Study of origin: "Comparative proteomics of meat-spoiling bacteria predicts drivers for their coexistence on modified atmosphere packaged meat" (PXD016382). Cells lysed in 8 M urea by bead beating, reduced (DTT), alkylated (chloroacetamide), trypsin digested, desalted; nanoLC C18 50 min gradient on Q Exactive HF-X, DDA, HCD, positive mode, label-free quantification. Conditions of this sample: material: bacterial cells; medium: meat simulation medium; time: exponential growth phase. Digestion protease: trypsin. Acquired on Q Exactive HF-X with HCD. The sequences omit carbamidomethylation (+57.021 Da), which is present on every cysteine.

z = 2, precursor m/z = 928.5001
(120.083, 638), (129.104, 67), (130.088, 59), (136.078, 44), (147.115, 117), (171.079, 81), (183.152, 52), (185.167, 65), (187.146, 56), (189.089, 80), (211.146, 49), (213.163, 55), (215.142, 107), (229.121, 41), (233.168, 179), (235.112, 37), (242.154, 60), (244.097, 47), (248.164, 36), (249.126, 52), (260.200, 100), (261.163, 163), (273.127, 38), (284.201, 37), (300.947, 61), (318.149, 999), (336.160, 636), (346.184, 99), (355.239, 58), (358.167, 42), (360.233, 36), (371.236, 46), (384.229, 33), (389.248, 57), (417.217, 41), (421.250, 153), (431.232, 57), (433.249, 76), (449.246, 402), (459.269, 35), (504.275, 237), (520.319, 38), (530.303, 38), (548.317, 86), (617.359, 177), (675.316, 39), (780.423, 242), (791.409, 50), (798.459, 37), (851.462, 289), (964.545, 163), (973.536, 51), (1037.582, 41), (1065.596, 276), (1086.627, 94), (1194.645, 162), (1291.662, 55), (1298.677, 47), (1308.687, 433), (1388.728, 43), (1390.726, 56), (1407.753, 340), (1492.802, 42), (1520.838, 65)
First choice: STFIVNETLAYIDEIK
How sure: confident
Mods: none
Elemental formula: C85H134N18O28
Calculated mass: 1854.9615 Da
Precursor mass error: +13.0 ppm
Intensity explained: 87%
Backbone bonds with an ion: 14 of 15
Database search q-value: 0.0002
Organism: Carnobacterium maltaromaticum
Precursor neutral mass: 1854.986 Da
Residues the ladder does not order: S1-T2
Marked peaks:
(120.083, 638) [imm(F)], (129.104, 67) [y1-H2O], (130.088, 59) [y1-NH3], (136.078, 44) [imm(Y)], (147.115, 117) [y1], (171.079, 81) [b2-H2O], (183.152, 52) [n/a], (185.167, 65) [int IV-CO], (187.146, 56) [int TL-CO], (189.089, 80) [b2], (211.146, 49) [n/a], (213.163, 55) [int IV], (215.142, 107) [int TL], (229.121, 41) [int ID], (233.168, 179) [int FI-CO], (235.112, 37) [int AY], (242.154, 60) [n/a], (244.097, 47) [int NE], (248.164, 36) [n/a], (249.126, 52) [int TF], (260.200, 100) [y2], (261.163, 163) [int FI], (273.127, 38) [n/a], (284.201, 37) [n/a], (300.947, 61) [n/a], (318.149, 999) [b3-H2O], (336.160, 636) [b3], (346.184, 99) [n/a], (355.239, 58) [n/a], (358.167, 42) [int IDE], (360.233, 36) [int FIV], (371.236, 46) [y3-H2O], (384.229, 33) [n/a], (389.248, 57) [y3], (417.217, 41) [n/a], (421.250, 153) [a4], (431.232, 57) [b4-H2O], (433.249, 76) [n/a], (449.246, 402) [b4], (459.269, 35) [n/a], (504.275, 237) [y4], (520.319, 38) [a5], (530.303, 38) [b5-H2O], (548.317, 86) [b5], (617.359, 177) [y5], (675.316, 39) [n/a], (780.423, 242) [y6], (791.409, 50) [b7], (798.459, 37) [n/a], (851.462, 289) [y7], (964.545, 163) [y8], (973.536, 51) [n/a], (1037.582, 41) [n/a], (1065.596, 276) [y9], (1086.627, 94) [n/a], (1194.645, 162) [y10], (1291.662, 55) [y11-NH3], (1298.677, 47) [n/a], (1308.687, 433) [y11], (1388.728, 43) [n/a], (1390.726, 56) [y12-NH3], (1407.753, 340) [y12], (1492.802, 42) [n/a], (1520.838, 65) [y13]